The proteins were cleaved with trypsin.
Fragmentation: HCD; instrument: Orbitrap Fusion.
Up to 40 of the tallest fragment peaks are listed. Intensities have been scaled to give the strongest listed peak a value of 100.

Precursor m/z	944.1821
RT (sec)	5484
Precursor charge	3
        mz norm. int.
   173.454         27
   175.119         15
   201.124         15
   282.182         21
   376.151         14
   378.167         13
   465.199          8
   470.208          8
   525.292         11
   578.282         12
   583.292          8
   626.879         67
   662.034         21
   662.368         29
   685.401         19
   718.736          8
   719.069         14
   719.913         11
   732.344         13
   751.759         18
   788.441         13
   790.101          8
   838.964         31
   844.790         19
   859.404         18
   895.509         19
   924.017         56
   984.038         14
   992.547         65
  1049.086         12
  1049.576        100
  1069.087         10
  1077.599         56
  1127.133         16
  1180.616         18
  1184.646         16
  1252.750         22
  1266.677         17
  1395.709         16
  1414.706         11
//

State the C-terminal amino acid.
R, arginine.

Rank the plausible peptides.
* ISVYDVGIHGITHADGLAVARPSGLVGR - secure, 99%

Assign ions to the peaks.
  175.119 y1
  201.124 b2
  282.182 b3-H2O
  378.167 int(VYD)
  465.199 int(SVYD)
  578.282 b5
  626.879 y13++
  685.401 y7
  719.913 y15++
  788.441 y16++
  838.964 y17++
  895.509 y18++
  924.017 y19++
  984.038 y20-NH3++
  992.547 y20++
  1049.086 y21++
  1069.087 y22-NH3++
  1077.599 y22++
  1127.133 y23++
  1184.646 y24++
  1252.750 y13

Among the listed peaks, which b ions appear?
b2 and b5.

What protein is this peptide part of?
Probable D-serine dehydratase (dsdA, Q8RFX6), residues 321 to 348.

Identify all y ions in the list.
y1, y7, y13, y15, y16, y17, y18, y19, y20, y21, y22, y23 and y24.

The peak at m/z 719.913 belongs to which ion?
Ion: y15++. m/z: 719.913. Corresponds to the last 15 residues (ADGLAVARPSGLVGR), charge 2+.